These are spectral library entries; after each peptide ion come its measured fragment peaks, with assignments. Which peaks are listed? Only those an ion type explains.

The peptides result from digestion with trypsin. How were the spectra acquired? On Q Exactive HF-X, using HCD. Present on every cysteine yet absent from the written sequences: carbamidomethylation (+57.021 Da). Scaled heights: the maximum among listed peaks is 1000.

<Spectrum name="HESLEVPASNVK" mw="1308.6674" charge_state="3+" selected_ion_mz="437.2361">
<Mz>102.057 110.073 129.104 130.088 147.115 239.117 249.101 256.132 267.112 308.181 354.145 370.178 447.263 449.220 467.231 469.247 518.301 568.281 578.264 596.276 615.355 667.355 695.345</Mz>
<h>166 332 517 90 158 66 67 57 375 976 139 196 220 119 262 144 346 104 99 1000 949 69 130</h>
<annotation>"imm(E)" "imm(H)" "y1-H2O" "y1-NH3" "y1" "a2" "b2-H2O" "int. PAS" "b2" "y6^2+" "b3" "int. PASN" "y4" "b4-H2O" "b4" "int. PASNV" "y5" "a5" "b5-H2O" "b5" "y6" "a6" "b6"</annotation>
</Spectrum>
Certainty: secure, 99%

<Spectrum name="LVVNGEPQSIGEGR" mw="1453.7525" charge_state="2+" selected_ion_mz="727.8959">
<Mz>102.056 172.074 175.122 185.168 186.126 199.147 213.163 214.122 226.122 232.144 271.144 301.118 312.233 313.192 355.166 361.187 400.189 418.211 422.226 466.274 483.299 531.295 595.320 612.344 612.812 618.330 621.818 746.386 825.435 826.422 843.444 972.487 1029.510 1126.533 1143.555 1225.600 1242.625</Mz>
<h>16 39 22 395 21 16 522 105 26 88 55 80 70 16 43 17 80 182 130 33 22 45 41 34 26 70 29 28 21 21 1000 62 215 38 292 42 183</h>
<annotation>"imm(E)" "int. NG" "y1" "a2" "int. VN-CO" "int. VV" "b2" "int. VN" "int. PQ" "y2" "int. VNG" "int. NGE" "b3" "int. VVN" "int. EPQ" "y3" "int. VNGE" "y4" "y8^2+" "b5-NH3" "b5" "y5" "b6-NH3" "b6" "y12-H2O^2+" "y6" "y12^2+" "y7" "y8-H2O" "y8-NH3" "y8" "y9" "y10" "y11-NH3" "y11" "y12-NH3" "y12"</annotation>
</Spectrum>
Certainty: secure, 99%

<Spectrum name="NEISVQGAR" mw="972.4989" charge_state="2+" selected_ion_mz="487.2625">
<Mz>102.057 175.121 216.101 226.085 244.096 303.182 357.181 431.242 530.314 617.345 730.431</Mz>
<h>102 189 428 198 635 144 177 197 167 1000 701</h>
<annotation>"imm(E)" "y1" "a2" "b2-H2O" "b2" "y3" "b3" "y4" "y5" "y6" "y7"</annotation>
</Spectrum>
Certainty: secure, 99%

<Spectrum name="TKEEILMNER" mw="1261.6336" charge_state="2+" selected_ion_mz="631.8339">
<Mz>102.057 175.122 212.142 213.127 230.153 359.198 418.212 488.242 549.252 581.310 601.331 622.829 623.322 662.338 775.426 904.469 1015.508 1033.514</Mz>
<h>78 278 149 74 433 176 138 88 236 155 81 88 75 389 295 416 82 1000</h>
<annotation>"imm(E)" "y1" "b2-H2O" "b2-NH3" "b2" "b3" "y3" "b4" "y4" "y9^2+" "b5" "precursor-H2O^2+" "precursor-NH3^2+" "y5" "y6" "y7" "y8-H2O" "y8"</annotation>
</Spectrum>
Certainty: secure, 99%